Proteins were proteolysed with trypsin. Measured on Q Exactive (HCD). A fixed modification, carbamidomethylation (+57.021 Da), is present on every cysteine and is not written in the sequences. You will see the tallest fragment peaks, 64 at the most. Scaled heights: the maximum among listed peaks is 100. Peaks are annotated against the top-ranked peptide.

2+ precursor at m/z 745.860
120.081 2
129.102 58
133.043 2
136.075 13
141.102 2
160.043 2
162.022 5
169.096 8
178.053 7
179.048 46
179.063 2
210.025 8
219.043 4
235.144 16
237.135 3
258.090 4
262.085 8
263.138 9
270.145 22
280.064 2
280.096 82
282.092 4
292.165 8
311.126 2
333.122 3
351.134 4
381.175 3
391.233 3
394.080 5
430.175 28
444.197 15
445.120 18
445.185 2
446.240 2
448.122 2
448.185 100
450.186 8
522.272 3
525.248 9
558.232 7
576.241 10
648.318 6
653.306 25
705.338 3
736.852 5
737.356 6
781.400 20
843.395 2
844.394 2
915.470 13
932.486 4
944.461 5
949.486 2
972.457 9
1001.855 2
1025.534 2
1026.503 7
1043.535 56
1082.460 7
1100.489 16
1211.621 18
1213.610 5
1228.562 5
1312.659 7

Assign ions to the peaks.
179.048 y1 +C
280.096 y2 +T
351.134 y3 +A
448.185 y4 +P
576.241 y5 +Q
843.395 y8 +GPI
1100.489 y10 +PC
1228.562 y11 +K
263.138 b2 +VY
391.233 b3 +K
648.318 b5 +PC
705.338 b6 +G
915.470 b8 +PI
1043.535 b9 +Q
522.272 b9 2+
1211.621 b11 +PA
1312.659 b12 +T
262.085 y2-H2O
333.122 y3-H2O
430.175 y4-H2O
558.232 y5-H2O
1082.460 y10-H2O
1025.534 b9-H2O
1026.503 b9-NH3
235.144 a2
736.852 p-H2O 2+
737.356 p-NH3 2+
141.102 int. PA-CO
169.096 int. PA
258.090 int. PC
270.145 int. PAT
292.165 int. YK
525.248 int. PCGPI
653.306 int. PCGPIQ
133.043 immonium C(cam)
136.075 immonium Y
844.394 y8 iso1

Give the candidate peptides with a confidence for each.
VYKPCGPIQPATC (prob. 0.99)

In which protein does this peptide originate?
Mucin-5B (MUC5B, Q9HC84), residues 5364 to 5376.